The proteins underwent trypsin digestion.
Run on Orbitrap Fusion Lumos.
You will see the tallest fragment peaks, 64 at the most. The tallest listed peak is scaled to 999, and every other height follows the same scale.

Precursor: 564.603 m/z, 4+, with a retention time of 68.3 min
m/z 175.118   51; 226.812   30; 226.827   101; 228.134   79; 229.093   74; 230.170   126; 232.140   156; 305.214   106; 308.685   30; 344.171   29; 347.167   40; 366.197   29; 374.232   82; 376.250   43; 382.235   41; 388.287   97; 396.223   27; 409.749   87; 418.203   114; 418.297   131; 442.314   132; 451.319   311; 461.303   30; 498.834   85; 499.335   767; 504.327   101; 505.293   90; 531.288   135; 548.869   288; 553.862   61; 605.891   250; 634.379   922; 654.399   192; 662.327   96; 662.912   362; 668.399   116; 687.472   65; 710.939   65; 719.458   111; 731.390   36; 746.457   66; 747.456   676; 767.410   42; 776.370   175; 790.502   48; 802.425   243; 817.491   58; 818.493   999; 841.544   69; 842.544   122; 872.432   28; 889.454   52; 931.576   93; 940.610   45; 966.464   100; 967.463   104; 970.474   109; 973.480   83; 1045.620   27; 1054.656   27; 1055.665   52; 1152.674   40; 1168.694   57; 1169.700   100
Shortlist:
- (+304.21)-LTDLAINNVNK(+304.21)K(+304.21) | 0.50
- (+304.21)-LTDLALNNVNK(+304.21)K(+304.21) | 0.50
Observed mass: 2254.383 Da
Annotation for the first candidate: 451.32 y1, 442.31 y2 2+, 499.34 y3 2+, 548.87 y4 2+, 605.89 y5 2+, 662.91 y6 2+, 719.46 y7 2+, 418.30 b1, 747.46 b4, 818.49 b5, 931.58 b6, 1045.62 b7, 654.40 y6-NH3 2+, 710.94 y7-NH3 2+, 746.46 y8-NH3 2+, 790.50 a5, 228.13 internal-IN, 229.09 internal-NN, 305.21 tag ion
Another precursor seems to contribute: (+304.21)-AEEPALNMLADGR/3 at m/z 564.30, with 175.12 y1, 232.14 y2, 347.17 y3, 418.20 y4, 505.29 b2, 531.29 y5, 662.33 y6, 731.39 b4, 776.37 y7, 802.43 b5, 889.45 y8